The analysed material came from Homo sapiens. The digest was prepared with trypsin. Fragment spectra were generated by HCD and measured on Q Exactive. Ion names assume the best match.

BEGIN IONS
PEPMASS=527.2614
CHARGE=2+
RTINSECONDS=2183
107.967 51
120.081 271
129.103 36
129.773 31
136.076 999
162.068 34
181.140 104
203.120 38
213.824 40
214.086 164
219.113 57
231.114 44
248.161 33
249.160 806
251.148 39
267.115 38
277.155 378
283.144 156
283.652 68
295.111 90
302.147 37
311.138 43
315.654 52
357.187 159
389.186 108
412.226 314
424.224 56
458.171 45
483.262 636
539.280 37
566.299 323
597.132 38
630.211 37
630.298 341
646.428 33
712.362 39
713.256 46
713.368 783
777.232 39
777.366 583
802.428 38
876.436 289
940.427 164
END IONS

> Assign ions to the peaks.
181.140 -> y1; 412.226 -> y4; 483.262 -> y5; 630.298 -> y6; 315.654 -> y6²⁺; 777.366 -> y7; 389.186 -> y7²⁺; 940.427 -> y8; 277.155 -> b2; 424.224 -> b3; 251.148 -> y2-NH3; 566.299 -> y6-CH4SO; 283.652 -> y6-CH4SO²⁺; 713.368 -> y7-CH4SO; 357.187 -> y7-CH4SO²⁺; 876.436 -> y8-CH4SO; 249.160 -> a2; 267.115 -> FM(ox)-CO internal; 283.144 -> YF-CO internal; 295.111 -> FM(ox) internal; 311.138 -> YF internal; 120.081 -> imm. F; 136.076 -> imm. Y

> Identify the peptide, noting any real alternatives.
IYFM(ox)AGSSR(+6)
Confidence: high, 99%

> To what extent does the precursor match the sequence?
By calculation the m/z is 527.2601, which means an error of +2.5 ppm.

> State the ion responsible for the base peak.
It is imm. Y at m/z 136.076: the immonium ion of tyrosine.